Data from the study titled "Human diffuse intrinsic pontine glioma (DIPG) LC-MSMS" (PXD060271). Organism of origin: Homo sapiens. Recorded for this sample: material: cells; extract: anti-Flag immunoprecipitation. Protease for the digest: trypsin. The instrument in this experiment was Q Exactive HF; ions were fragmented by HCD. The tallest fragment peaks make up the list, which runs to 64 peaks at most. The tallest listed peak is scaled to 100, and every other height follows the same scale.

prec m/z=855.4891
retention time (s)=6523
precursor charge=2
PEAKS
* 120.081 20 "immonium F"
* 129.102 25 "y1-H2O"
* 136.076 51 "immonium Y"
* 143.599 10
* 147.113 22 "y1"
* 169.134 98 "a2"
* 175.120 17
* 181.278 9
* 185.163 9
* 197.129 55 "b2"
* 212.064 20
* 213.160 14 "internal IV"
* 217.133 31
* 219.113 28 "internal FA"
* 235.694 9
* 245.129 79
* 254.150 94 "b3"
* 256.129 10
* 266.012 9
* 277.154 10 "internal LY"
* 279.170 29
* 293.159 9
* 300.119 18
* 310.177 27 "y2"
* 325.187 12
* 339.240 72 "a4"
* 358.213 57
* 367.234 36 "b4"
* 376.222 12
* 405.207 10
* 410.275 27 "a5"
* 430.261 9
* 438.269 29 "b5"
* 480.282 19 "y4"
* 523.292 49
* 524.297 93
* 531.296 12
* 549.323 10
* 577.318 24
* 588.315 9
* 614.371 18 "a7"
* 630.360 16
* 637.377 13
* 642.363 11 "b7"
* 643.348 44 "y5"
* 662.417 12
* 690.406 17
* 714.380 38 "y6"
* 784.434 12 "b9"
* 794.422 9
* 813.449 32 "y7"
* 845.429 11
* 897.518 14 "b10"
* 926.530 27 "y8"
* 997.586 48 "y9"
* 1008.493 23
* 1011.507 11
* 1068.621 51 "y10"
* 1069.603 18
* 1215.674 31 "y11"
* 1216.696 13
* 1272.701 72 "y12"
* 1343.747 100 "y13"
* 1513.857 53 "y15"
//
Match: PVGIAGFAAIVAYGLYK, 0.99
Chemical formula: C84H128N18O20 | Calculated mass: 1708.9552 Da | Error: +4.9 ppm | Bond coverage: 14 of 16 | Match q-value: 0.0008 | Protein: HIG1 domain family member 1A, mitochondrial (HIGD1A, Q9Y241) | Residues: 31-47 | Taxon: Homo sapiens | Precursor neutral mass: 1708.964 Da